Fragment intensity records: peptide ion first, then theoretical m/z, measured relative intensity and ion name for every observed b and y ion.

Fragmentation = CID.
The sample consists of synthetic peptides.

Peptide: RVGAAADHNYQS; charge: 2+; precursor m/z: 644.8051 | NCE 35
- [234.108,4] = y2
- [256.177,2] = b2
- [384.235,1] = b4
- [389.701,6] = b8(2+)
- [397.172,4] = y3
- [446.723,55] = b9(2+)
- [455.272,3] = b5
- [511.215,3] = y4
- [526.310,8] = b6
- [528.255,75] = b10(2+)
- [566.755,2] = y11(2+)
- [592.284,100] = b11(2+)
- [763.301,5] = y6
- [778.395,22] = b8
- [834.338,1] = y7
- [892.438,19] = b9
- [905.375,2] = y8
- [1033.433,2] = y10
- [1055.502,19] = b10

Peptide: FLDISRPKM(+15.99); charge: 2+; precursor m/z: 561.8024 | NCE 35
- [166.053,3] = y1
- [261.160,27] = b2
- [294.148,3] = y2
- [317.671,3] = y5(2+)
- [374.213,11] = y6(2+)
- [376.187,55] = b3
- [391.201,32] = y3
- [415.232,7] = b7(2+)
- [431.726,66] = y7(2+)
- [479.279,5] = b8(2+)
- [488.268,29] = y8(2+)
- [489.271,16] = b4
- [547.302,21] = y4
- [576.303,4] = b5
- [634.334,71] = y5
- [732.404,33] = b6
- [747.418,36] = y6
- [862.445,100] = y7
- [957.552,21] = b8
- [975.529,5] = y8

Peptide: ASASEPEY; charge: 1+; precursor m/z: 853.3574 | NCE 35
- [408.177,100] = y3
- [446.188,6] = b5
- [537.219,2] = y4
- [543.241,2] = b6
- [624.251,2] = y5
- [672.284,13] = b7
- [695.288,3] = y6

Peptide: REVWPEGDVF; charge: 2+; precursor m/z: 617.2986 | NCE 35
- [265.155,3] = y2
- [385.219,6] = b3
- [399.201,4] = b6(2+)
- [437.203,1] = y4
- [485.225,12] = b8(2+)
- [534.759,100] = b9(2+)
- [571.299,43] = b4
- [663.298,32] = y6
- [797.394,6] = b6
- [849.378,5] = y7
- [854.416,2] = b7
- [969.442,22] = b8
- [1068.511,16] = b9

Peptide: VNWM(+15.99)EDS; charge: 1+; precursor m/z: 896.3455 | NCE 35
- [400.198,8] = b3
- [497.155,14] = y4
- [547.233,37] = b4
- [676.276,47] = b5
- [683.234,74] = y5
- [791.303,100] = b6
- [797.277,7] = y6

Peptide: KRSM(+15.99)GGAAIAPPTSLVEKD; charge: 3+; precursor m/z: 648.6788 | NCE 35
- [262.140,3] = y2
- [352.679,2] = b7(2+)
- [388.198,11] = b8(2+)
- [391.182,3] = y3
- [444.740,28] = b9(2+)
- [480.258,84] = b10(2+)
- [490.251,2] = y4
- [493.264,100] = y9(2+)
- [519.271,1] = b4
- [528.785,21] = b11(2+)
- [576.292,2] = b5
- [577.311,1] = b12(2+)
- [585.324,2] = y11(2+)
- [603.335,2] = y5
- [620.843,8] = y12(2+)
- [627.835,12] = b13(2+)
- [633.314,1] = b6
- [704.351,3] = b7
- [713.383,1] = y15(2+)
- [727.893,4] = b15(2+)
- [775.388,10] = b8
- [777.427,12] = b16(2+)
- [791.415,3] = y7
- [841.948,21] = b17(2+)
- [888.467,21] = y8
- [908.467,5] = y18(2+)
- [959.509,38] = b10
- [985.520,91] = y9
- [1056.557,18] = y10
- [1169.641,3] = y11

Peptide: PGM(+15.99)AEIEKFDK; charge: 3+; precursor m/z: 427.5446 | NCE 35
- [147.113,19] = y1
- [155.081,10] = b2
- [262.140,5] = y2
- [269.155,10] = y4(2+)
- [302.117,19] = b3
- [333.676,5] = y5(2+)
- [373.154,24] = b4
- [390.219,76] = y6(2+)
- [409.208,100] = y3
- [490.258,24] = y8(2+)
- [502.197,76] = b5
- [510.247,10] = b9(2+)
- [537.303,33] = y4
- [563.776,29] = y9(2+)
- [567.760,86] = b10(2+)
- [592.287,76] = y10(2+)
- [615.281,19] = b6
- [666.346,33] = y5
- [744.323,14] = b7
- [779.430,10] = y6